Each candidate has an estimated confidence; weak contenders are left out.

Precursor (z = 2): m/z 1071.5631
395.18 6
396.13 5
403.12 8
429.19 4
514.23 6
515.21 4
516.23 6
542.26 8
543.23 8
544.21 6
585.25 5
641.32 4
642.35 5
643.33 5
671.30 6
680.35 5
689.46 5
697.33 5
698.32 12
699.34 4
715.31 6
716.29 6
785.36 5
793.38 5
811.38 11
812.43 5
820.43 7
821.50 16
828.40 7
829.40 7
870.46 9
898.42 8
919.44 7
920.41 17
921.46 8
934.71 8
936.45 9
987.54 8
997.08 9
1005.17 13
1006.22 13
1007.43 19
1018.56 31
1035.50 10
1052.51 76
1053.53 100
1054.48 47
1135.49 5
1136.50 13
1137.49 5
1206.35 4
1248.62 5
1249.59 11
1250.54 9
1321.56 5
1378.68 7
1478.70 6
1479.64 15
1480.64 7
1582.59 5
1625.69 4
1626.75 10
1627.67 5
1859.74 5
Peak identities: 403.12 (b3), 429.19 (y3-NH3), 516.23 (b4), 542.26 (y4-H2O), 671.30 (y5-H2O), 821.50 (y6), 870.46 (y14²⁺), 919.44 (y7-NH3), 934.71 (y15²⁺), 936.45 (y7), 987.54 (b16-H2O²⁺), 1136.50 (y9), 1137.49 (y9 isotope), 1206.35 (b10), 1249.59 (y10), 1250.54 (y10 isotope), 1321.56 (b11), 1378.68 (y11), 1479.64 (y12), 1480.64 (y12 isotope), 1582.59 (b13), 1626.75 (y13), 1627.67 (y13 isotope), 1859.74 (b15)
Matches:
- C(+57.02)LELFTELAEDK(+4.03)ENYK(+4.03)K(+4.03) - 98%
PTMs: carbamidomethylation on C1, a SILAC label on K12, a SILAC label on K16 and a SILAC label on K17
Molecular formula: C94H136[2H]12N22O32S
Theoretical neutral mass: 2141.1104 Da
Error: +0.6 ppm
Intensity explained: 27%
Bond coverage: 11 of 16
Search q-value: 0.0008

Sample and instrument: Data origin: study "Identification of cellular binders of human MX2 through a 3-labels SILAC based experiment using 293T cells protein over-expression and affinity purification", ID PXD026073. Sample origin: Homo sapiens. SILAC-labelled 293T cells transfected with tagged constructs; streptavidin affinity purification; pooled samples on SDS-PAGE, in-gel trypsin digestion; nanoLC C18 reversed phase, Orbitrap Velos Pro, data-dependent Top20 CID. Conditions of this sample: strain: 293T; material: cell lysate; extract: streptavidin affinity purification. Proteins were digested with trypsin. Instrument of acquisition: LTQ Orbitrap Velos. Fragment tolerance: 0.5 m/z.